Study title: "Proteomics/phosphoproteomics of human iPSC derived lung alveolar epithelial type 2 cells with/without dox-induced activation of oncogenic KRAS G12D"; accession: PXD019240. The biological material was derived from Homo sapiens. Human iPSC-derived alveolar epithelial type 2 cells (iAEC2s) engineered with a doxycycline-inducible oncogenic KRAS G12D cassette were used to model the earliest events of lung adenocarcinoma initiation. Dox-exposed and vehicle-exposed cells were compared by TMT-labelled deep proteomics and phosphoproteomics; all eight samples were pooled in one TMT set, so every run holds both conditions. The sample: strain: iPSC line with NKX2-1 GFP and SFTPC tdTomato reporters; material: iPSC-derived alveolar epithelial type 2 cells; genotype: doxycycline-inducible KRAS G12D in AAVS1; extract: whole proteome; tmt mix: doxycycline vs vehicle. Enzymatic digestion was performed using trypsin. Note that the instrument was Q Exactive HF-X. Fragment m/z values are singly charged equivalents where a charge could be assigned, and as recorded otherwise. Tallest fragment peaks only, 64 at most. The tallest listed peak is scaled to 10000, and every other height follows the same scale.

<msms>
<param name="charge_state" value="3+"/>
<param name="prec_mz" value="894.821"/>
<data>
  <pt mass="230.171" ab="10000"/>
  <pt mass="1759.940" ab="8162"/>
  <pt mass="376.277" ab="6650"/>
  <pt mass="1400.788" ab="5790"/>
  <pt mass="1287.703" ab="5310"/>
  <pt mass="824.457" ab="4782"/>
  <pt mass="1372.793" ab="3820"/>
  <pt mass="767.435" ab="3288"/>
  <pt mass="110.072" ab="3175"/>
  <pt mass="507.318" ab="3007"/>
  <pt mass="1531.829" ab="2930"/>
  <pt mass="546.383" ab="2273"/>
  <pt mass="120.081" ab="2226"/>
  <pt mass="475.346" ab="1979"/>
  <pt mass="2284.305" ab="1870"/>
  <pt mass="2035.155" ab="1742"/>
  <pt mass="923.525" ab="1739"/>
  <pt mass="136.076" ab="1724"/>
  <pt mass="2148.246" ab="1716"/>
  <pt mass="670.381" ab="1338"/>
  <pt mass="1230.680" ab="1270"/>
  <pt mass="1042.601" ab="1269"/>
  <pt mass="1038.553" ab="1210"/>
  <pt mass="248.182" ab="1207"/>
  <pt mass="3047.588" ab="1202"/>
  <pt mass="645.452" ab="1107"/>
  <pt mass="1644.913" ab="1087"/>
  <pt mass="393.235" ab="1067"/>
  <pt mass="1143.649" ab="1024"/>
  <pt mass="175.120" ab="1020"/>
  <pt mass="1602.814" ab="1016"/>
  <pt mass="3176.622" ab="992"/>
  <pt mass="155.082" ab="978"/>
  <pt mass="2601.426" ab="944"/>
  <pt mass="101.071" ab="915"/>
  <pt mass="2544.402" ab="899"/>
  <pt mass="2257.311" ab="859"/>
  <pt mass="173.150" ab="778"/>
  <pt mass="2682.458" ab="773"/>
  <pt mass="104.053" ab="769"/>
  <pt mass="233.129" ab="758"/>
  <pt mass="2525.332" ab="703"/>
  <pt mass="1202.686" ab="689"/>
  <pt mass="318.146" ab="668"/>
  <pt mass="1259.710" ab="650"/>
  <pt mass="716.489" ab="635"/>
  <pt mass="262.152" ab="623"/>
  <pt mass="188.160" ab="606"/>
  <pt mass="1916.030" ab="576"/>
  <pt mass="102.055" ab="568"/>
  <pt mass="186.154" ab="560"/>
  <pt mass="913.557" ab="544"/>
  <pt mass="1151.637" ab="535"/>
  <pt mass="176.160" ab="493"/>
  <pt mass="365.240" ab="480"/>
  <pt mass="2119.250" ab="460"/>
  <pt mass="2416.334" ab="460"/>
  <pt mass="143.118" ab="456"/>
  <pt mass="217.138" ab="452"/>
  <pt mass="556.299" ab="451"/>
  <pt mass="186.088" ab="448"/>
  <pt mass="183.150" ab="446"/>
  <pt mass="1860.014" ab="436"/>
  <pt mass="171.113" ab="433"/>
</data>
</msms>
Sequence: [TMT6plex]-YYK[TMT6plex]ETSGLMLDVGPYMK[TMT6plex] - very strong
Modifications: a TMT 6/10/11-plex tag on the N-terminus, a TMT 6/10/11-plex tag on K3 and a TMT 6/10/11-plex tag on K17 | Elemental formula: C115[13C]12H199N22[15N]3O33S2 | Theoretical neutral mass: 2681.4417 Da | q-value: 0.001 | From protein: Phospholysine phosphohistidine inorganic pyrophosphate phosphatase (LHPP, Q9H008) | Protein's organism: Homo sapiens | Measured neutral mass: 2681.441 Da | Residues the ladder does not order: none
Assigned peaks: immonium E = 102.055, immonium M = 104.053, immonium Y = 136.076, int GL-CO = 143.118, int GP = 155.082, int GL = 171.113, intact tag = 230.171, int GPY = 318.146, a1 = 365.240, y1 = 376.277, b1 = 393.235, y2 = 507.318, b2 = 556.299, y3 = 670.381, y4 = 767.435, y5 = 824.457, b3 = 913.557, y6 = 923.525, y7 = 1038.553, b4 = 1042.601, b5 = 1143.649, y8 = 1151.637, a6 = 1202.686, b6 = 1230.680, a7 = 1259.710, b7 = 1287.703, a8 = 1372.793, b8 = 1400.788, b9 = 1531.829, b10 = 1644.913, b11 = 1759.940, b13 = 1916.030, precursor = 2682.458